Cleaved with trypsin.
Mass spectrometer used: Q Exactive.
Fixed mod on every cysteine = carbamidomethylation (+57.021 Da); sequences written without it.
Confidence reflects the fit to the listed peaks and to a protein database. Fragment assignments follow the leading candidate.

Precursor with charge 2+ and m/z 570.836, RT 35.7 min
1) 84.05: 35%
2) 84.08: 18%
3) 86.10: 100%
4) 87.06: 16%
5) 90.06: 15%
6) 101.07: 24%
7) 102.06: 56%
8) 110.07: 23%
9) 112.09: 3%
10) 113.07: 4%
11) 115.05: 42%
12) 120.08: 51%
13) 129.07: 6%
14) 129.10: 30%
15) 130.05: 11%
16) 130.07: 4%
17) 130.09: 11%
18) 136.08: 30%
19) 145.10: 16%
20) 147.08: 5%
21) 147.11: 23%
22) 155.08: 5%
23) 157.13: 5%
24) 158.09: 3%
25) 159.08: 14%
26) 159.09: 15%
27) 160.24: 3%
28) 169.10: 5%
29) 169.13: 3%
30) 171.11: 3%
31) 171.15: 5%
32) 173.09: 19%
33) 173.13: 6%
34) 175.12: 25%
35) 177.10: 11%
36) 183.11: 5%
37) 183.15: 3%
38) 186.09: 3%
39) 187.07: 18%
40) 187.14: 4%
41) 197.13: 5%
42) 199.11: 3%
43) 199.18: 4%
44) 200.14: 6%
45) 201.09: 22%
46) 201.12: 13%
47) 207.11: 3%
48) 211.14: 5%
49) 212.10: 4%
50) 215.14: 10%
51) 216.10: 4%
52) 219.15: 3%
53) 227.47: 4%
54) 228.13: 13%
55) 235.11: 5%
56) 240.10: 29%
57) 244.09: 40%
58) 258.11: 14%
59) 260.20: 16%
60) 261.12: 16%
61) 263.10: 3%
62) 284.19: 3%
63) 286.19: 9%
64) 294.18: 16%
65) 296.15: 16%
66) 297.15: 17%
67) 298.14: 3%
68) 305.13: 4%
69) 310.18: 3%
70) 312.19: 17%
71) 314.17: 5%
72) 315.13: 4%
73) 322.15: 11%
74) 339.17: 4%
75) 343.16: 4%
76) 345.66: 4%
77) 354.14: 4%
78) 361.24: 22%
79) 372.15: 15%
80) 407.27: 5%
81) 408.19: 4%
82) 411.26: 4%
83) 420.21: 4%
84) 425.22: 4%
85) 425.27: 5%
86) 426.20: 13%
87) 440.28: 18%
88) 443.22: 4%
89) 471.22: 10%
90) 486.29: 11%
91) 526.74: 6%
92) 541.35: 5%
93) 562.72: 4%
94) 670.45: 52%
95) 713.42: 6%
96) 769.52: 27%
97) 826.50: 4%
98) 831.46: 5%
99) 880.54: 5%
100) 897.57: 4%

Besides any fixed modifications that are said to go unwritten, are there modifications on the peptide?
No, there is none to report.

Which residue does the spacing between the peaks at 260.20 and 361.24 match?
Gap 101.04: threonine (T), residue mass 101.05.

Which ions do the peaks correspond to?
147.11: y1 +K
260.20: y2 +L
361.24: y3 +T
286.19: y5(2+) +PL
670.45: y6 +V
769.52: y7 +V
897.57: y8 +Q
115.05: b2 +GG
244.09: b3 +E
372.15: b4 +Q
471.22: b5 +V
129.10: y1-18
130.09: y1-17
880.54: y8-17
440.28: y8-18(2+)
354.14: b4-18
87.06: a2
216.10: a3
443.22: a5
294.18: int PLT-18
312.19: int PLT
315.13: int GEQ
411.26: int VPLT
425.27: int PLTL
84.05: E-18 immonium
84.08: K-17 immonium
86.10: L/I immonium
101.07: Q immonium
102.06: E immonium

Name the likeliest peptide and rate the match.
GGEQVVPLTLK, 99%

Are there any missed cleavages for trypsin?
Count: 0.